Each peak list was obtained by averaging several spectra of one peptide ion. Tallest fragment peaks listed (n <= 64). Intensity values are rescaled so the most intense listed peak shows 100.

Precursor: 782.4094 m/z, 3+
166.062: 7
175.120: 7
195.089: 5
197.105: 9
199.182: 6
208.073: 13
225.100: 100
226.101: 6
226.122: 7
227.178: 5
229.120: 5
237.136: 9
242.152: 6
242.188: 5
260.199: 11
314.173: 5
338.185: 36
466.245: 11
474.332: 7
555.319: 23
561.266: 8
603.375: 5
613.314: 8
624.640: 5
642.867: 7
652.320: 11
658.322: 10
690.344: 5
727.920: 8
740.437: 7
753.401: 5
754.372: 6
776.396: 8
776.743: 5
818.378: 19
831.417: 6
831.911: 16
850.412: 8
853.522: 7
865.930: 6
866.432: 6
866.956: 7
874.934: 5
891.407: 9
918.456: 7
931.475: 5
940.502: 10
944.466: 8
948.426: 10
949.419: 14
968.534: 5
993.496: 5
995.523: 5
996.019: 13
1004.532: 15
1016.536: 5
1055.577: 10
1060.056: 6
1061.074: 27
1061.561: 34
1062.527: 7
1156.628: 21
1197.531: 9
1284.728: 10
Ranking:
1. SHIQFYDGIKTSDIHETIIK 99%
Mods: none
Species: Escherichia coli
Residues the ladder does not order: Y6-D7, S12-D13, T17-I18, I19-K20
Marked peaks:
166.062: 7 unknown
175.120: 7 unknown
195.089: 5 unknown
197.105: 9 a2
199.182: 6 II-28 internal
208.073: 13 unknown
225.100: 100 b2
226.101: 6 b2 13C
226.122: 7 unknown
227.178: 5 II internal
229.120: 5 DI internal
237.136: 9 unknown
242.152: 6 IQ internal
242.188: 5 y2-18
260.199: 11 y2
314.173: 5 unknown
338.185: 36 b3
466.245: 11 b4
474.332: 7 y4
555.319: 23 unknown
561.266: 8 unknown
603.375: 5 y5
613.314: 8 b5
624.640: 5 unknown
642.867: 7 y11(2+)
652.320: 11 unknown
658.322: 10 unknown
690.344: 5 unknown
727.920: 8 y13(2+)
740.437: 7 y6
753.401: 5 y19(3+)
754.372: 6 unknown
776.396: 8 unknown
776.743: 5 precursor-17(3+)
818.378: 19 unknown
831.417: 6 unknown
831.911: 16 unknown
850.412: 8 unknown
853.522: 7 y7
865.930: 6 unknown
866.432: 6 unknown
866.956: 7 unknown
874.934: 5 unknown
891.407: 9 b7
918.456: 7 unknown
931.475: 5 unknown
940.502: 10 y16(2+)
944.466: 8 unknown
948.426: 10 b8
949.419: 14 unknown
968.534: 5 unknown
993.496: 5 unknown
995.523: 5 y17-18(2+)
996.019: 13 y17-17(2+)
1004.532: 15 y17(2+)
1016.536: 5 unknown
1055.577: 10 y9
1060.056: 6 unknown
1061.074: 27 y18(2+)
1061.561: 34 y18(2+) 13C
1062.527: 7 unknown
1156.628: 21 y10
1197.531: 9 unknown
1284.728: 10 y11

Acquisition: Material from Escherichia coli was analysed. The technique used to fragment the peptides was HCD.